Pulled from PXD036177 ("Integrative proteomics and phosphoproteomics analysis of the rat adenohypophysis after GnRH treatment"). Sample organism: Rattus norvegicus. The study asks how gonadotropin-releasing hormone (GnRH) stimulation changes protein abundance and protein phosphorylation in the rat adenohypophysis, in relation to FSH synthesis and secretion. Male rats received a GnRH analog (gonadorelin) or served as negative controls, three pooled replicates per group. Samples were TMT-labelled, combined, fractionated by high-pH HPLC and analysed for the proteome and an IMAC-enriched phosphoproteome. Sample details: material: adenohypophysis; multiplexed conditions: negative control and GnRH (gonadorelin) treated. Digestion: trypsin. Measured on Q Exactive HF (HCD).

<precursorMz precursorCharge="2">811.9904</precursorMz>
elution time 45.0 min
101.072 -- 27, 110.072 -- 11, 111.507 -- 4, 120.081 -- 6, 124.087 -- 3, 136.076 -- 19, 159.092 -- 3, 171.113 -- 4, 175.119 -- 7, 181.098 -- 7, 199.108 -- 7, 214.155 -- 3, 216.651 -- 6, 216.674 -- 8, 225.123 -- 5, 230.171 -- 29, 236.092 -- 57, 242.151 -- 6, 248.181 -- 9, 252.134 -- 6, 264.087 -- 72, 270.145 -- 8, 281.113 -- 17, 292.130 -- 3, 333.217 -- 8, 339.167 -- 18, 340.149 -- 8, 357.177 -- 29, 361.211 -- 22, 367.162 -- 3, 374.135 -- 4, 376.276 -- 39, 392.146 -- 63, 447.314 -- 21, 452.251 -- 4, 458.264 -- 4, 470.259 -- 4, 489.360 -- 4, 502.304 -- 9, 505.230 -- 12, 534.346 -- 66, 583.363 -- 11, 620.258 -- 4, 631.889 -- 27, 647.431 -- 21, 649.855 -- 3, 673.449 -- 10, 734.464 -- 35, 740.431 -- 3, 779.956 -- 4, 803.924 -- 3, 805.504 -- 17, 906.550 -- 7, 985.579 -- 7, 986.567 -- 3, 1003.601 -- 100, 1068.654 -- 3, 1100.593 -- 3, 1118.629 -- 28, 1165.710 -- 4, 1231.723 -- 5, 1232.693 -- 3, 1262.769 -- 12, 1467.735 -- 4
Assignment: [+229.1629]-MPPPANLPSLK[+229.1629] [0.99]
Monoisotopic mass: 1621.9631 Da
Explained intensity: 18%
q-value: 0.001
Observed mass: 1621.966 Da
Assigned peaks: 230.17 -> intact tag, 333.22 -> a1, 361.21 -> b1, 376.28 -> y1, 458.26 -> b2, 489.36 -> y2, 583.36 -> y9(2+), 631.89 -> y10(2+), 673.45 -> y4, 1068.65 -> y8, 1165.71 -> y9, 1262.77 -> y10